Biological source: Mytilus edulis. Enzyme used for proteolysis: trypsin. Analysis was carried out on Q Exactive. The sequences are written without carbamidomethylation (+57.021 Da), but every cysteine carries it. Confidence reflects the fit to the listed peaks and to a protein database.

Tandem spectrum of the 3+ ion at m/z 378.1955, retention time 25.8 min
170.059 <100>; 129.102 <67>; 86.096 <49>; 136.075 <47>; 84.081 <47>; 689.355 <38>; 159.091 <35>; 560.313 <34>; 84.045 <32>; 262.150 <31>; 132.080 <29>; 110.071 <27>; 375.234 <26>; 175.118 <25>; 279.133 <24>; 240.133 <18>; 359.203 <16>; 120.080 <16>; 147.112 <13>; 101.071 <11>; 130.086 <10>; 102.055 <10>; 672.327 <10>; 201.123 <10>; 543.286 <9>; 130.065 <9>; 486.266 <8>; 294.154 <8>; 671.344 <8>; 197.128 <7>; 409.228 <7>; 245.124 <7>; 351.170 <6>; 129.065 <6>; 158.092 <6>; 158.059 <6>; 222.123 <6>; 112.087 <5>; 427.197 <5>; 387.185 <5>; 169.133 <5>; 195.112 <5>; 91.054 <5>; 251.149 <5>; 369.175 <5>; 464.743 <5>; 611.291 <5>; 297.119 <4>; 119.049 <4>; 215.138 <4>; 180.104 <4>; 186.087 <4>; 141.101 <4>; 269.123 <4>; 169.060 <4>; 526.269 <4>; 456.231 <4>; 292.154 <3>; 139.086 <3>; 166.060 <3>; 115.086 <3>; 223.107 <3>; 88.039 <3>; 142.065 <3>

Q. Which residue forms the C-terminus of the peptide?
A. Arginine, R.

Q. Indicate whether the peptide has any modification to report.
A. Negative.

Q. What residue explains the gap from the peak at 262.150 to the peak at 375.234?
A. The gap equals 113.084 and corresponds to leucine or isoleucine (L/I), which has a residue mass of 113.084.

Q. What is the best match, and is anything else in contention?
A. WEKEGQLSR [99%]

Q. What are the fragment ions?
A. 175.118 (y1); 262.150 (y2); 375.234 (y3); 560.313 (y5); 689.355 (y6); 409.228 (y7^2+); 158.092 (y1-NH3); 245.124 (y2-NH3); 486.266 (y4-NH3); 543.286 (y5-NH3); 671.344 (y6-H2O); 672.327 (y6-NH3); 464.743 (y8-H2O^2+); 427.197 (b3-NH3); 369.175 (int. EKE-H2O); 387.185 (int. EKE); 84.045 (immonium E-H2O); 84.081 (immonium K-NH3); 86.096 (immonium L/I); 101.071 (immonium Q); 102.055 (immonium E); 112.087 (immonium R-NH3); 159.091 (immonium W)

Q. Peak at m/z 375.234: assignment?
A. What appears at m/z 375.234 is y3, namely the last 3 residues (LSR), charge 1+.

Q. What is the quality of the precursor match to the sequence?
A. The theoretical m/z is 378.1964, which gives an error of -2.3 ppm.